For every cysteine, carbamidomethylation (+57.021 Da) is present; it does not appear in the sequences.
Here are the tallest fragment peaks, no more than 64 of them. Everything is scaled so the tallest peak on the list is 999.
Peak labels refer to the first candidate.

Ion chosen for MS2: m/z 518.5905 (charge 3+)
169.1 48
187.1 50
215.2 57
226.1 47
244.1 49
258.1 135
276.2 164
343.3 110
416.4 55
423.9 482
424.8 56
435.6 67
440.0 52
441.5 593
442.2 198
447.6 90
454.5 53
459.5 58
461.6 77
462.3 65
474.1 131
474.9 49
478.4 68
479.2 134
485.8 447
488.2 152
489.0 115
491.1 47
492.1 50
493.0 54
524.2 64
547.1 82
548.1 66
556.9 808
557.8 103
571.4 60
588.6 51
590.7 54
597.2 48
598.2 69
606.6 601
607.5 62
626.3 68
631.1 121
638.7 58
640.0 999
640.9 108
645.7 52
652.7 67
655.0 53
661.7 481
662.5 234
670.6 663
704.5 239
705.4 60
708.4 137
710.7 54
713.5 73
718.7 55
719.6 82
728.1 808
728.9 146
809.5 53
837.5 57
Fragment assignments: 276.2 = y2 +EK, 462.3 = y4 +GE, 423.9 = y7(2+) +IRD, 488.2 = y8(2+) +E, 556.9 = y9(2+) +H, 606.6 = y10(2+) +V, 670.6 = y11(2+) +Q, 447.6 = y11(3+), 728.1 = y12(2+) +D, 485.8 = y12(3+), 215.2 = b2 +VD, 343.3 = b3 +Q, 442.2 = b4 +V, 708.4 = b6 +HE, 547.1 = b9(2+) +IRD, 640.0 = b11(2+) +GE, 704.5 = b12(2+) +E, 258.1 = y2-H2O, 631.1 = b11-H2O(2+), 187.1 = a2
Best match: VDQVHEIRDGEEK, 0.99
Formula: C64H104N20O25; Precursor error: +1.0 ppm; Intensity explained: 61%; Backbone bonds with an ion: 9 of 12; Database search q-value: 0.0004; Protein match: ABC transporter ATP binding protein (mhp023, Q602C7); Location: 484-496; Organism: Mesomycoplasma hyopneumoniae

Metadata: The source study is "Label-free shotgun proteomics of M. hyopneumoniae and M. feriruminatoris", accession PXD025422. Species in the dataset: Mesomycoplasma hyopneumoniae 232 and Mycoplasma feriruminatoris. Digest: trypsin. Mass spectrometer: LTQ Orbitrap Velos. Fragmentation method: CID. Fragment masses are of low resolution, good to about 0.5 m/z.